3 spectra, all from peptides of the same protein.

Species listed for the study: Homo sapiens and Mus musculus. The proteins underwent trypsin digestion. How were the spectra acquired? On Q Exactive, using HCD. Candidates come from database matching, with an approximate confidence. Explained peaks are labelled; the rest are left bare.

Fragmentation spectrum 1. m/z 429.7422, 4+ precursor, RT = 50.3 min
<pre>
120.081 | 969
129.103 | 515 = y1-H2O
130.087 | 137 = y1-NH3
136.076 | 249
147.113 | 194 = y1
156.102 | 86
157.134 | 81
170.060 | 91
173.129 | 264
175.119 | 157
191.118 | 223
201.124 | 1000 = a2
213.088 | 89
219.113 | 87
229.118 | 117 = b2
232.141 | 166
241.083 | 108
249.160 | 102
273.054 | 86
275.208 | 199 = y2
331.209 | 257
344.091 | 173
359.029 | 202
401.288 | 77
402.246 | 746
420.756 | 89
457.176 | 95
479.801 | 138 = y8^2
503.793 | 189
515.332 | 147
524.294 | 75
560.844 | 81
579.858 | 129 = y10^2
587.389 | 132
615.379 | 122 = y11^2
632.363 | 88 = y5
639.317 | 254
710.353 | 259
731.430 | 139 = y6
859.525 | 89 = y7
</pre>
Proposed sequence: DIEEASLVKVELDKK
Posterior probability: 0.99

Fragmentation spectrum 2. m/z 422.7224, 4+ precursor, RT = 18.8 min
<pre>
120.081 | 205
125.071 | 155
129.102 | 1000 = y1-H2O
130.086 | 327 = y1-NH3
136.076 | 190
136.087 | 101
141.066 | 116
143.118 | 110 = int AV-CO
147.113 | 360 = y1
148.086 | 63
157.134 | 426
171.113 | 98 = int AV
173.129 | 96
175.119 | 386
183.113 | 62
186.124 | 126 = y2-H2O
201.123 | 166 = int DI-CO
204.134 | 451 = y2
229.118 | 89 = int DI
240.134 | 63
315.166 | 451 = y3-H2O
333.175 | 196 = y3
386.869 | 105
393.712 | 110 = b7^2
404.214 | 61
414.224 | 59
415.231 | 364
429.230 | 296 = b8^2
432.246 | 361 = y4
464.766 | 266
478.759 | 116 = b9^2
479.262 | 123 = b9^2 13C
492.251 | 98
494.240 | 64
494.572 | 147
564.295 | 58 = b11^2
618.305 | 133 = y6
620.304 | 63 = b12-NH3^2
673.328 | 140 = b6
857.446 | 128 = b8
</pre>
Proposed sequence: GSRKEDIAVNGEVEGK
Posterior probability: 0.99

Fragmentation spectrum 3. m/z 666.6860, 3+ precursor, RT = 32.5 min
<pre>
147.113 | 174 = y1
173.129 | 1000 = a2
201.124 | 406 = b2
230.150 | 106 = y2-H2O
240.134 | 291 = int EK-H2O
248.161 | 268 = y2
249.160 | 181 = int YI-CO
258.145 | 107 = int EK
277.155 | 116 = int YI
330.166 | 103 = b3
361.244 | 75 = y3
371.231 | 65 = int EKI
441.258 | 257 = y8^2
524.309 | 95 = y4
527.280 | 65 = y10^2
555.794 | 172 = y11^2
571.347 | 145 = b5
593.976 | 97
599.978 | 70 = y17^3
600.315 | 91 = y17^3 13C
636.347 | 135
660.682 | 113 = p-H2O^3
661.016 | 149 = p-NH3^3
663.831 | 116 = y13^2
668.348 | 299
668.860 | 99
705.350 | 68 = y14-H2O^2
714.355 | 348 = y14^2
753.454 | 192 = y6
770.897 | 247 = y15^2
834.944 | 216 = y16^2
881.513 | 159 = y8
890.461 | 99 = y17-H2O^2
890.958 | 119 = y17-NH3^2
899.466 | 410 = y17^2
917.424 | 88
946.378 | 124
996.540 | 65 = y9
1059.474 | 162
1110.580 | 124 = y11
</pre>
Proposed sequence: TVEKITSEGGDGATKYITK
Posterior probability: 0.99

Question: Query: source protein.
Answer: Neurofilament medium polypeptide (NEFM, P07197, Homo sapiens).

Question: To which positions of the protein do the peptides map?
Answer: DIEEASLVKVELDKK (209-223), GSRKEDIAVNGEVEGK (794-809), TVEKITSEGGDGATKYITK (857-875).

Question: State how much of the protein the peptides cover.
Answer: 50 of the 916 residues, or 5%.